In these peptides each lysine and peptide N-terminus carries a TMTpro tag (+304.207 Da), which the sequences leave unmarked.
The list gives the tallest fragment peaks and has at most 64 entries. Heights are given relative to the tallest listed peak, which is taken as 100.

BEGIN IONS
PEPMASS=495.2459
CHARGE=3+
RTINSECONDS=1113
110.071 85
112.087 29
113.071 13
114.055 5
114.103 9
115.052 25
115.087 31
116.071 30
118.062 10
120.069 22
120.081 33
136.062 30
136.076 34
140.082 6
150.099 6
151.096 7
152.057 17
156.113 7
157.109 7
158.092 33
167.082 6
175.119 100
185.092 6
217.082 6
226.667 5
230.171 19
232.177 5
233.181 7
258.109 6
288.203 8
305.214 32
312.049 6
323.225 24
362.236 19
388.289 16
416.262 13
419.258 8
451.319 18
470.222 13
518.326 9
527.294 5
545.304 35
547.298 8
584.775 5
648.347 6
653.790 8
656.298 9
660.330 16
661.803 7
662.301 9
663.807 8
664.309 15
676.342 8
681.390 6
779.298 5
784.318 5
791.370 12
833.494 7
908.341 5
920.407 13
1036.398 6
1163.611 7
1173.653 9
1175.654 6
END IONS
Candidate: CREMDEQIR
Est. probability: 99%
Not ruled out: none close
Formula: C53[13C]7H103N17[15N]2O20S2
Monoisotopic mass: 1482.7244 Da
Explained intensity: 34%
Observed mass: 1482.716 Da
Order not shown by the fragments: C1-R2
Marked peaks:
mz,ion
175.119,y1
288.203,y2
416.262,y3
545.304,y4
660.330,y5
791.370,y6
920.407,y7
470.222,b5^2
157.109,y1-H2O
158.092,y1-NH3
527.294,y4-H2O
547.298,b2-NH3
676.342,b3-NH3
112.087,immonium R-NH3
305.214,cleaved tag

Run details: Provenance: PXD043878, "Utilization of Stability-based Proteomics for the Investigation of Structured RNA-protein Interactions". The sample analysed here came from Homo sapiens. Recorded for this sample: strain: LNCaP; material: nuclear lysate. The peptides result from digestion with trypsin. Precursors were fragmented using HCD; instrument: Orbitrap Exploris 480.